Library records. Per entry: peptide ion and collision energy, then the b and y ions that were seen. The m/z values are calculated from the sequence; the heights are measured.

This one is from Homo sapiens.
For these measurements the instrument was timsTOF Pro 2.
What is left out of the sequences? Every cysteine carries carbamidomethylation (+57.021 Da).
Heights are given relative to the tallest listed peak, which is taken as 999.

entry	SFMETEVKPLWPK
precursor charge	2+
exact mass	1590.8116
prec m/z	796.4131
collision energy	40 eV
n	MZ	Relative	annotation
1	244.1656	870	y2+
2	366.1482	999	b3+
3	430.2449	896	y3+
4	495.1908	896	b4+
5	596.2385	329	b5+
6	640.3817	702	y5+
7	768.4767	586	y6+
8	824.3495	541	b7+
9	867.5451	284	y7+
10	996.5877	458	y8+
11	1097.6354	799	y9+
12	1162.5813	367	b10+
13	1348.6606	561	b11+
14	1357.7184	425	y11+
$$$$

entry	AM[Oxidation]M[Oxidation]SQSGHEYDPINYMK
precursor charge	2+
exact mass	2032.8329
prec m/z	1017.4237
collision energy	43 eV
n	MZ	Relative	annotation
1	441.2166	999	y3+
2	555.2595	726	y4+
3	581.2058	512	b5+
4	765.3964	669	y6+
5	862.3182	561	b8+
6	880.4233	570	y7+
7	1269.4510	743	b11+
$$$$

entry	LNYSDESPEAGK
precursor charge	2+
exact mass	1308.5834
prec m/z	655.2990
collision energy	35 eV
n	MZ	Relative	annotation
1	404.2140	599	y4+
2	501.2668	436	y5+
3	588.2988	999	y6+
4	717.3414	233	y7+
5	809.3312	629	b7+
6	832.3683	533	y8+
7	919.4003	365	y9+
8	1082.4636	625	y10+
9	1196.5066	286	y11+
$$$$

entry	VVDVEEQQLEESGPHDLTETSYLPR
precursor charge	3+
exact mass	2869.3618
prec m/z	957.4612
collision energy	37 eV
n	MZ	Relative	annotation
1	314.1711	659	b3+
2	413.2395	606	b4+
3	542.2820	999	b5+
4	635.3511	722	y5+
5	666.3331	490	y11++
6	671.3246	597	b6+
7	714.8595	771	y12++
8	743.3702	664	y13++
9	786.8863	470	y14++
10	799.3832	635	b7+
11	927.4418	669	b8+
12	966.4891	383	y8+
13	972.4709	786	y17++
14	1003.4711	364	b18++
15	1036.5002	388	y18++
16	1040.5259	461	b9+
17	1079.5731	500	y9+
18	1100.5294	534	y19++
19	1165.0508	664	y20++
20	1169.5685	354	b10+
21	1229.5720	500	y21++
22	1279.1063	432	y22++
23	1336.6198	606	y23++
$$$$

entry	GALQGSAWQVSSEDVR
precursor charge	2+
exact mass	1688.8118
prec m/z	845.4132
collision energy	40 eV
n	MZ	Relative	annotation
1	242.1499	999	b3+
2	274.1874	738	y2+
3	370.2085	571	b4+
4	389.2143	623	y3+
5	427.2299	599	b5+
6	514.2620	404	b6+
7	518.2569	671	y4+
8	585.2991	951	b7+
9	605.2889	804	y5+
10	692.3210	557	y6+
11	771.3784	504	b8+
12	791.3893	276	y7+
13	899.4370	423	b9+
14	919.4479	623	y8+
15	998.5054	561	b10+
16	1085.5375	338	b11+
17	1105.5272	342	y9+
18	1176.5643	714	y10+
19	1263.5964	442	y11+
20	1320.6179	376	y12+
21	1448.6764	790	y13+
$$$$

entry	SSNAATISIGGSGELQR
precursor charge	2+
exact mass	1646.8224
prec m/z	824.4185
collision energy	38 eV
n	MZ	Relative	annotation
1	360.1514	650	b4+
2	545.3042	68	y4+
3	602.3256	500	y5+
4	645.3203	546	b7+
5	732.3522	999	b8+
6	746.3792	775	y7+
7	803.4006	479	y8+
8	1003.5167	505	y10+
$$$$